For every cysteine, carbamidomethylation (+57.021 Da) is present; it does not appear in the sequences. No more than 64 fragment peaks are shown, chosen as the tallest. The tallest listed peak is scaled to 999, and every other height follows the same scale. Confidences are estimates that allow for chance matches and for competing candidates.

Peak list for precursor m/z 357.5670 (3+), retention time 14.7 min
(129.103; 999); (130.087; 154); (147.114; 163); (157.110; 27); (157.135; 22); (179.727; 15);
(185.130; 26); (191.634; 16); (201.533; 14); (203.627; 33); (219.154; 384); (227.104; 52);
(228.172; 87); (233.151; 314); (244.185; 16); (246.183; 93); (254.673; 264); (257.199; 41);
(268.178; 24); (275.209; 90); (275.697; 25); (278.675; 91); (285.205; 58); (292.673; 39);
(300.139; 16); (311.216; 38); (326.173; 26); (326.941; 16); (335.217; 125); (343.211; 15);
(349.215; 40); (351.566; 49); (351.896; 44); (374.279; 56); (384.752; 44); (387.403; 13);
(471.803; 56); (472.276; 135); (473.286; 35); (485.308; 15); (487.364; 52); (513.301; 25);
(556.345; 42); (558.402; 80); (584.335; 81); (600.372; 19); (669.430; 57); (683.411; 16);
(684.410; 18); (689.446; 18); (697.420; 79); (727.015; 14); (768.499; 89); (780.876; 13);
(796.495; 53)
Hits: {"RKPMALVKK": 0.99}
Mods: none | Formula: C48H91N15O10S | Calculated monoisotopic mass: 1069.6794 Da | Intensity explained: 54% | Taxon: Trichoplusia ni | Measured neutral mass: 1069.679 Da
Peak identities:
| m/z | ion |
|---|---|
| 147.114 | y1 |
| 275.209 | y2 |
| 374.279 | y3 |
| 487.364 | y4 |
| 244.185 | y4^2 |
| 558.402 | y5 |
| 689.446 | y6 |
| 285.205 | b2 |
| 191.634 | b3^2 |
| 513.301 | b4 |
| 584.335 | b5 |
| 292.673 | b5^2 |
| 697.420 | b6 |
| 349.215 | b6^2 |
| 796.495 | b7 |
| 129.103 | y1-H2O |
| 130.087 | y1-NH3 |
| 257.199 | y2-H2O |
| 268.178 | b2-NH3 |
| 485.308 | a4 |
| 556.345 | a5 |
| 669.430 | a6 |
| 768.499 | a7 |
| 351.566 | prec-H2O^3 |
| 351.896 | prec-NH3^3 |
| 300.139 | PMA internal |

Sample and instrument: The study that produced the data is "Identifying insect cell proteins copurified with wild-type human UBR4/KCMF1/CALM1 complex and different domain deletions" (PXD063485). The sample derives from Trichoplusia ni. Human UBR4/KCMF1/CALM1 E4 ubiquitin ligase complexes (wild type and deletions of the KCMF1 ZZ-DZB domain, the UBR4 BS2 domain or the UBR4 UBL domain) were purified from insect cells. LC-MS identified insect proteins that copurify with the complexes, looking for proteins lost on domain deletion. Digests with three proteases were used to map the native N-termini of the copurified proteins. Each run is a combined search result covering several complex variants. Conditions of this sample: strain: High Five cells; material: purified recombinant human UBR4/KCMF1/CALM1 complex with copurified insect proteins; extract: HisTrap affinity and size-exclusion purification. Cleavage enzyme: trypsin. Acquired on Orbitrap Exploris 480 with HCD.